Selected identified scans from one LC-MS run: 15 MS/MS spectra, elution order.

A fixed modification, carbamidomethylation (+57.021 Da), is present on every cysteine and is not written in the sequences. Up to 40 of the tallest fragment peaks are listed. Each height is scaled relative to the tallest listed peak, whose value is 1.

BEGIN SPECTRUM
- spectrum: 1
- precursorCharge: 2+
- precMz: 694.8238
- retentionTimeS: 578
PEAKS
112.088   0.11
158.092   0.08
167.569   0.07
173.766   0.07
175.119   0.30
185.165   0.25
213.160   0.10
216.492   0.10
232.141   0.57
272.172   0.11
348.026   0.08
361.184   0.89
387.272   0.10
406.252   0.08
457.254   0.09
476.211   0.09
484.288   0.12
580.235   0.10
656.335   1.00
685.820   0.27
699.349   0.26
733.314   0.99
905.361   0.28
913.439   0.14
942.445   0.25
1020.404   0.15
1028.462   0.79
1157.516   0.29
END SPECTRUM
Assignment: IVRDGDAGEDEGR
Reliability: 0.99
Assignments:
immonium R-NH3: 112.088
y1-NH3: 158.092
y1: 175.119
a2: 185.165
b2: 213.160
y2: 232.141
y3: 361.184
y4: 476.211
b4: 484.288
y11-NH3++: 580.235
b6: 656.335
precursor-H2O++: 685.820
y7: 733.314
y9: 905.361
b9: 913.439
b10: 1028.462
b11: 1157.516

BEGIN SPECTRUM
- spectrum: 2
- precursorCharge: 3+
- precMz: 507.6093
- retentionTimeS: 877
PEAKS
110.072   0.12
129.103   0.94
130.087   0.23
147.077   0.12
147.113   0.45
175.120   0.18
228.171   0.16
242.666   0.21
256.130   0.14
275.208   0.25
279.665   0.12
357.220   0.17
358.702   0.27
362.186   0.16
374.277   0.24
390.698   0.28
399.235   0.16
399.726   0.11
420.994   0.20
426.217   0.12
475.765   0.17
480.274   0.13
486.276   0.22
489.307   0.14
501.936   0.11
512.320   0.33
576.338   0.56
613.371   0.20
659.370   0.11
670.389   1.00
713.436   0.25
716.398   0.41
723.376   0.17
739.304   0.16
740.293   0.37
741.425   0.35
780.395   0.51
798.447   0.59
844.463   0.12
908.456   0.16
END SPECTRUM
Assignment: LRELTGAGM(+15.99)SDVKK
Reliability: 0.99
Assignments:
y1-H2O: 129.103
y1-NH3: 130.087
y1: 147.113
internal VK: 228.171
y2: 275.208
y5-H2O++: 279.665
y7-CH4SO++: 358.702
y6++: 362.186
y3: 374.277
y7++: 390.698
b3: 399.235
b8++: 399.726
y8++: 426.217
precursor-CH4SO+++: 486.276
y4: 489.307
precursor-NH3+++: 501.936
b4: 512.320
y5: 576.338
b5: 613.371
y6-CH4SO: 659.370
b6: 670.389
a7: 713.436
y7-CH4SO: 716.398
y6: 723.376
b7: 741.425
y7: 780.395
b8: 798.447
y9: 908.456

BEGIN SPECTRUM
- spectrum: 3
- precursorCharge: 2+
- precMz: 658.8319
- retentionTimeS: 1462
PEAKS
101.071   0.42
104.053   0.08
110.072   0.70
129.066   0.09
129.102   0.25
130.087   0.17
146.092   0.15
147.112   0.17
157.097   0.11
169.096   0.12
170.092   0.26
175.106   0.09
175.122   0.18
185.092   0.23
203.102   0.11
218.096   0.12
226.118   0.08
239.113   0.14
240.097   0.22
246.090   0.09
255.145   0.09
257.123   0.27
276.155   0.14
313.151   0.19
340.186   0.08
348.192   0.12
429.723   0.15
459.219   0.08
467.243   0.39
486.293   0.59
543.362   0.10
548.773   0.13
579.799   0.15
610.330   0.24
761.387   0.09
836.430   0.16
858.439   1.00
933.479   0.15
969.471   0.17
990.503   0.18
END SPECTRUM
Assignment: GTPAGPPEPPGSPR
Reliability: 0.90
Assignments:
y1: 175.122
y2-NH3: 255.145
y9++: 467.243
y12++: 579.799
y6: 610.330
y8: 836.430
y9: 933.479
y10: 990.503

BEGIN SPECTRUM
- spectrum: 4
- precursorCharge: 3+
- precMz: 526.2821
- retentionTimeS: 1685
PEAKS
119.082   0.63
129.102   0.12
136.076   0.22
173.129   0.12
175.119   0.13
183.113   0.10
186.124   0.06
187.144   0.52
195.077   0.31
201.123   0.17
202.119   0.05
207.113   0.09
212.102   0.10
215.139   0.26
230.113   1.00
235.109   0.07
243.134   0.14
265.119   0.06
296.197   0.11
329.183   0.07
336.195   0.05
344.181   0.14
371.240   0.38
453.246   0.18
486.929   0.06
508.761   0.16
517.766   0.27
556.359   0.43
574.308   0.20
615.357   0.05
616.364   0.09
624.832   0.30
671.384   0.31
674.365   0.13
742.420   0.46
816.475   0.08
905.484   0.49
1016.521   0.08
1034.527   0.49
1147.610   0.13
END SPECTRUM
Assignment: TQVTIEYADGKPVR
Reliability: 0.99
Assignments:
immonium Y: 136.076
internal VT-CO: 173.129
y1: 175.119
internal VT-H2O: 183.113
y3++: 186.124
internal TI-CO: 187.144
internal VT: 201.123
a2: 202.119
internal YA-CO: 207.113
b2-H2O: 212.102
internal TI: 215.139
b2: 230.113
internal YA: 235.109
internal IE: 243.134
b3: 329.183
y6++: 336.195
internal TIE: 344.181
y3: 371.240
y8++: 453.246
y9-H2O++: 508.761
y9++: 517.766
y5: 556.359
y10++: 574.308
y11++: 624.832
y6: 671.384
y12++: 674.365
y7: 742.420
y8: 905.484
y9-H2O: 1016.521
y9: 1034.527
y10: 1147.610

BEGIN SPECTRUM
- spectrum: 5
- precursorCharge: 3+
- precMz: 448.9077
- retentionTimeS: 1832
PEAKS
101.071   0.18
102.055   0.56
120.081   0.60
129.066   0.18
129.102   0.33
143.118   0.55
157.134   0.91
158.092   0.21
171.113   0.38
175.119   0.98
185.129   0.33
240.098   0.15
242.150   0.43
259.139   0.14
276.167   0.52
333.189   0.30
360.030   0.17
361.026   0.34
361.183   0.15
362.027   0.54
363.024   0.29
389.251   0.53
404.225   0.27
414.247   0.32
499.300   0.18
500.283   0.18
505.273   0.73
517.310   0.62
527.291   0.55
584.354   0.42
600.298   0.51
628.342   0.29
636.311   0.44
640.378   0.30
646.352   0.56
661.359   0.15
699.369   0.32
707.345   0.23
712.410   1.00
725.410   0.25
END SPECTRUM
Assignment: KGEIDGVEQLTR
Reliability: 0.99
Assignments:
immonium Q: 101.071
immonium E: 102.055
y1-NH3: 158.092
y1: 175.119
y2-NH3: 259.139
y2: 276.167
y3: 389.251
y4-H2O: 499.300
y4-NH3: 500.283
y4: 517.310
b6: 600.298
y5-H2O: 628.342
y5: 646.352
b7: 699.369
Probably co-isolated: ALGAGLAAPR (2+), giving b2 185.129, b3 242.150, y4 414.247, y6 584.354, y8 712.410

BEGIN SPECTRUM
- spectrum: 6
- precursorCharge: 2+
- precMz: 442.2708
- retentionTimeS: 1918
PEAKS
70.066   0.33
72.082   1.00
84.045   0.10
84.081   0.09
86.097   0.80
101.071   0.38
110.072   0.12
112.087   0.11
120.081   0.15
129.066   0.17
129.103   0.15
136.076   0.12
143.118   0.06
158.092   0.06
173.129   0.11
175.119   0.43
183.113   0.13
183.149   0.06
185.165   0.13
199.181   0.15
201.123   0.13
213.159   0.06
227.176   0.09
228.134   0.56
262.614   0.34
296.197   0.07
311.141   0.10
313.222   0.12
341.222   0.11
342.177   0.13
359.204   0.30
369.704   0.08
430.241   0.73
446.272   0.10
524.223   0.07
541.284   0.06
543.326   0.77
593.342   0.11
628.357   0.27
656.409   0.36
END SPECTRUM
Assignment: AGVLLAPSR
Reliability: 0.99
Assignments:
immonium P: 70.066
immonium V: 72.082
immonium L/I: 86.097
a2: 101.071
immonium R-NH3: 112.087
b2: 129.066
y1-NH3: 158.092
y1: 175.119
internal VL-CO: 185.165
internal LL-CO: 199.181
internal VL: 213.159
internal LL: 227.176
b3: 228.134
a4: 313.222
b4: 341.222
y3-NH3: 342.177
y3: 359.204
y4: 430.241
y5: 543.326
y6: 656.409

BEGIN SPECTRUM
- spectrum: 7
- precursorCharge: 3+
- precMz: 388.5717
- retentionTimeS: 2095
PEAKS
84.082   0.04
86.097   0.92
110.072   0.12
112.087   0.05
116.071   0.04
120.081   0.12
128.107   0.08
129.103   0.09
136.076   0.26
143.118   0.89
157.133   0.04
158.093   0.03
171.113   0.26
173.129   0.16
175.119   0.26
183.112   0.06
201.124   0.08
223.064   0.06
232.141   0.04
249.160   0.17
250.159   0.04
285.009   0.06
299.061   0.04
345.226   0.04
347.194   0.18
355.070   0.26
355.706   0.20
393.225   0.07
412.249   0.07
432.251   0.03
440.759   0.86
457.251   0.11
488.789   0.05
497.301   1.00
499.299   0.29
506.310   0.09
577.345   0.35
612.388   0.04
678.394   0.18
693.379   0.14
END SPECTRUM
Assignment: GLLGLPRPANR
Reliability: 0.99
Assignments:
immonium L/I: 86.097
immonium R-NH3: 112.087
a2: 143.118
y1-NH3: 158.093
b2: 171.113
y1: 175.119
b7-H2O++: 345.226
y6-NH3++: 347.194
y6++: 355.706
y7++: 412.249
y8++: 440.759
y4: 457.251
y9-NH3++: 488.789
y9++: 497.301
y6-NH3: 693.379
Probably co-isolated: VTALFAR (2+), giving b2 201.124, y3 393.225, y4 506.310, y5 577.345, y6 678.394

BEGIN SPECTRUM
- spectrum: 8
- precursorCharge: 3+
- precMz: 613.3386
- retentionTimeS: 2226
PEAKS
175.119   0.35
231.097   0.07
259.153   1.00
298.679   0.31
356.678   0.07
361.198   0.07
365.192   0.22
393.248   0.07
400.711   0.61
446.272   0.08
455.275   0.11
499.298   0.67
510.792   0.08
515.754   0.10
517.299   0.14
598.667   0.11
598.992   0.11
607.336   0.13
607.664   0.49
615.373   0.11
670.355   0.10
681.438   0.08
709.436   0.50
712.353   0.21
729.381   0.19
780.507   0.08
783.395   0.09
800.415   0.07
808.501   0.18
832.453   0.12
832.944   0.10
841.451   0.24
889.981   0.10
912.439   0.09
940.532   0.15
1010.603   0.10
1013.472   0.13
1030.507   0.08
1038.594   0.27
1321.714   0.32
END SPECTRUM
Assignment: RATAVPLVTEAPDWRR
Reliability: 0.99
Assignments:
y1: 175.119
internal TE: 231.097
y3++: 259.153
b6++: 298.679
y5-NH3++: 356.678
y5++: 365.192
y6++: 400.711
b9-H2O++: 446.272
b9++: 455.275
b5: 499.298
b10-H2O++: 510.792
y8++: 515.754
y3: 517.299
precursor-H2O+++: 607.336
precursor-NH3+++: 607.664
y11++: 670.355
a7: 681.438
b7: 709.436
y5-NH3: 712.353
y5: 729.381
a8: 780.507
y6-NH3: 783.395
y6: 800.415
b8: 808.501
b15++: 832.453
y15-NH3++: 832.944
y15++: 841.451
y7-NH3: 912.439
a10: 1010.603
y8-NH3: 1013.472
y8: 1030.507
b10: 1038.594
b13: 1321.714

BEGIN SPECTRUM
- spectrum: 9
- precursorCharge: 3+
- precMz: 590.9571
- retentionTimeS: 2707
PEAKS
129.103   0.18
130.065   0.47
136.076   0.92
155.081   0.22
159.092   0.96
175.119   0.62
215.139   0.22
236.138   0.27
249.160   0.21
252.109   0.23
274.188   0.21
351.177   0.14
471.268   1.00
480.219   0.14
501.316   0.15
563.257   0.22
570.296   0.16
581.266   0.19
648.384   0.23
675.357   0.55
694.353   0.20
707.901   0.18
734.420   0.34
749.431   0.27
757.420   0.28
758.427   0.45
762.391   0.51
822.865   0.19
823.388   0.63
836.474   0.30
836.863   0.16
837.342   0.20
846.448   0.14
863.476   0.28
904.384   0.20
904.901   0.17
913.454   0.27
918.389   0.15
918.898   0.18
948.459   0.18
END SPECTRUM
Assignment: HNVETIEWSGFPAAGR
Reliability: 0.99
Assignments:
immonium W: 159.092
y1: 175.119
internal TI: 215.139
y5++: 236.138
b2: 252.109
b3: 351.177
y5: 471.268
b4: 480.219
b5-H2O: 563.257
b5: 581.266
y7: 675.357
b6: 694.353
y8: 762.391
b7: 823.388
y9: 948.459

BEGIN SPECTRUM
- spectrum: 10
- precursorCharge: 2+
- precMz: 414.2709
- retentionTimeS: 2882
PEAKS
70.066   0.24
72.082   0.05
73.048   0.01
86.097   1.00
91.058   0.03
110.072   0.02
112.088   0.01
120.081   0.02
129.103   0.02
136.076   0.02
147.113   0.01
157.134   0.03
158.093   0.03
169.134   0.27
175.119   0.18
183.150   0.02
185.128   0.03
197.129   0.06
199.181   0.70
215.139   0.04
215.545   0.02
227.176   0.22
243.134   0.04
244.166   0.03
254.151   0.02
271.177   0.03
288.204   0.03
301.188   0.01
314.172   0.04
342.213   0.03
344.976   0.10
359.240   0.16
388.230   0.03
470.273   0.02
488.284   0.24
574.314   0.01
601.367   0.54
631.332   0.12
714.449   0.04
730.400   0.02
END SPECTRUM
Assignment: LLLEALR
Reliability: 0.99
Assignments:
immonium L/I: 86.097
immonium R-NH3: 112.088
internal AL-CO: 157.134
y1-NH3: 158.093
y1: 175.119
internal AL: 185.128
a2: 199.181
internal LE-CO: 215.139
b2: 227.176
internal LE: 243.134
y2-NH3: 271.177
y2: 288.204
y5++: 301.188
internal LEA: 314.172
y3-NH3: 342.213
y3: 359.240
y4-H2O: 470.273
y4: 488.284
y5: 601.367
y6: 714.449

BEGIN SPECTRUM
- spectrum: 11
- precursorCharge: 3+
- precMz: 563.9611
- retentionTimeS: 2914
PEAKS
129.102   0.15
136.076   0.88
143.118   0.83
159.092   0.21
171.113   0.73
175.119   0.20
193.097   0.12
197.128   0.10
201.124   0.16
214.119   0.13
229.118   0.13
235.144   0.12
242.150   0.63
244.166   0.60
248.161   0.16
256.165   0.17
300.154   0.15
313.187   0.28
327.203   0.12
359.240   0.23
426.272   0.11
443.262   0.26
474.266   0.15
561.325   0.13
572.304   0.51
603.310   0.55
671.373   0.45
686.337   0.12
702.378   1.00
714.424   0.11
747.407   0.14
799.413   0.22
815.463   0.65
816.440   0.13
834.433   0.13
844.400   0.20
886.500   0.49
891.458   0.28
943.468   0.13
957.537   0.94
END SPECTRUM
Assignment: LSADVAELGYVEAQPK
Reliability: 0.99
Assignments:
y1-H2O: 129.102
immonium Y: 136.076
b2: 201.124
y2: 244.166
internal VAE: 300.154
y4: 443.262
y5: 572.304
y6: 671.373
b7: 686.337
b8: 799.413
y7: 834.433
y8: 891.458

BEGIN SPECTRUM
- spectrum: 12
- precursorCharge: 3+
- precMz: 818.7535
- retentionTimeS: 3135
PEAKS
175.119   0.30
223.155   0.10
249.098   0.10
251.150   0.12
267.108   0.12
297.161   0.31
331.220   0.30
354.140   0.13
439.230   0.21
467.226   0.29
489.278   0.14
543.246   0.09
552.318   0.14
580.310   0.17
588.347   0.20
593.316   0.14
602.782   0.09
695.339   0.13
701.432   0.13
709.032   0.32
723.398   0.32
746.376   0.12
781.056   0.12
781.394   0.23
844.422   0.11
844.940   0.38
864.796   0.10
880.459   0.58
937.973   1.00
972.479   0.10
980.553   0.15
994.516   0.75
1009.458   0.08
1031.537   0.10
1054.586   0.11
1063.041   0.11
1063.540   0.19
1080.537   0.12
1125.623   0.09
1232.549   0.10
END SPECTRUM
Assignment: ISEHLDAGADQVAVQVLDFDRR
Reliability: 0.90
Assignments:
y1: 175.119
internal HL-CO: 223.155
internal EH-H2O: 249.098
internal HL: 251.150
internal EH: 267.108
y4++: 297.161
y2: 331.220
internal SEH: 354.140
a4: 439.230
b4: 467.226
a5: 552.318
b5: 580.310
y4: 593.316
b6: 695.339
y19+++: 709.032
y12++: 723.398
y21+++: 781.056
y21+++ iso1: 781.394
y15++: 844.940
y16++: 880.459
y17++: 937.973
y18++: 994.516
b10: 1009.458
y8-NH3: 1031.537
y19++: 1063.041
y19++ iso1: 1063.540

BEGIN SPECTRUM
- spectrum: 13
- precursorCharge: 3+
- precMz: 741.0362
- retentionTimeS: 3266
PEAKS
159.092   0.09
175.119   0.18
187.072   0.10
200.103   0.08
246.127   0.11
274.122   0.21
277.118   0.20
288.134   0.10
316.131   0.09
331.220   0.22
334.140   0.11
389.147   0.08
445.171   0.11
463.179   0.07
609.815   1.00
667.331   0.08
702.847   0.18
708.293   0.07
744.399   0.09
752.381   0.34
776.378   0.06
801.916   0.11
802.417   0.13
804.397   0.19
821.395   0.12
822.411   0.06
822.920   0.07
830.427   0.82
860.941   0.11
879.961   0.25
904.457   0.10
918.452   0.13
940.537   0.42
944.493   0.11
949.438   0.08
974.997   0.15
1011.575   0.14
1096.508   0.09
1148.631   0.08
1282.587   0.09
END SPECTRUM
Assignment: EGFEVGVVADGPSALAEFDRR
Reliability: 0.99
Assignments:
y1: 175.119
b2: 187.072
internal FE: 277.118
b3-H2O: 316.131
y2: 331.220
b3: 334.140
b4-H2O: 445.171
b4: 463.179
y11++: 609.815
y12++: 667.331
y13++: 702.847
y14++: 752.381
y15++: 801.916
y15++ iso1: 802.417
y16++: 830.427
y17++: 879.961

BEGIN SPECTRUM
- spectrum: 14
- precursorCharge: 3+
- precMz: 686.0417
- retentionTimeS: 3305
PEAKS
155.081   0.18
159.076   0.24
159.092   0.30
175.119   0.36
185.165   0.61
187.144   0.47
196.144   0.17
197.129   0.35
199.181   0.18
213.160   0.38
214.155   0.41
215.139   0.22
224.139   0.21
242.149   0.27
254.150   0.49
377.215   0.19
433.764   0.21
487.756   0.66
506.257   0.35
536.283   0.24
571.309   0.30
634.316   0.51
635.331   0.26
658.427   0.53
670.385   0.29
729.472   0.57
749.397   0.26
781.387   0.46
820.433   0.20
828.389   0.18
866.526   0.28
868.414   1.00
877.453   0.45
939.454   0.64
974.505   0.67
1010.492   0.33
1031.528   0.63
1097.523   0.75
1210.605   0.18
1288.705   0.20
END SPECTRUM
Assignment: IVVDSGVLELGPGANVNGFAK
Reliability: 0.90
Assignments:
a2: 185.165
b2: 213.160
y10++: 487.756
y5: 536.283
b6: 571.309
y7: 749.397
y8: 820.433
y9: 877.453
y10: 974.505
y11: 1031.528
Probably co-isolated: ASLATESWLSAASFQETTR (3+), giving b2 159.076, y1 175.119, y3 377.215, y4 506.257, y5 634.316, y6 781.387, y7 868.414, y8 939.454, y9 1010.492, y10 1097.523, y11 1210.605

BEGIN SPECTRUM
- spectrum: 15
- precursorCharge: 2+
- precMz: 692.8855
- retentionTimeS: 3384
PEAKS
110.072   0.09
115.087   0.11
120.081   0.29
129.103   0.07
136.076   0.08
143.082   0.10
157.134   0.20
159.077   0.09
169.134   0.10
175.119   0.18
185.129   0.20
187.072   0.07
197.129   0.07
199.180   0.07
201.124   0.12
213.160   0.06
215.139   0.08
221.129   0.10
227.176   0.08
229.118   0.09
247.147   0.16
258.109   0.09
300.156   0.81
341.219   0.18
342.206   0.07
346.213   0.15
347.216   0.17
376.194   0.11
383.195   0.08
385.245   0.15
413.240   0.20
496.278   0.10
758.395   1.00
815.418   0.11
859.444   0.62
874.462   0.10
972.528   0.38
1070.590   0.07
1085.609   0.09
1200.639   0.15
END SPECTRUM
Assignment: IADLLTPWVSNR
Reliability: 0.99
Assignments:
a2: 157.134
internal AD-CO: 159.077
y1: 175.119
b2: 185.129
internal AD: 187.072
internal LT-H2O: 197.129
internal LL-CO: 199.180
internal DL-CO: 201.124
internal LT: 215.139
internal LL: 227.176
internal DL: 229.118
b3: 300.156
internal DLL: 342.206
y3: 376.194
a4: 385.245
b4: 413.240
y6: 758.395
y7: 859.444
y8: 972.528
y9: 1085.609
y10: 1200.639

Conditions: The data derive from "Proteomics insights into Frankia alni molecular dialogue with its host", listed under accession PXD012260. Species of origin: Frankia alni ACN14a. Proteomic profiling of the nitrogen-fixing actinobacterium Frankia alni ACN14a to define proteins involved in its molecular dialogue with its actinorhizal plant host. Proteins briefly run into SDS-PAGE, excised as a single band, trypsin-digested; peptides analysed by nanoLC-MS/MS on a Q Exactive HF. Conditions of this sample: strain: ACN14a. Enzyme used for proteolysis: trypsin.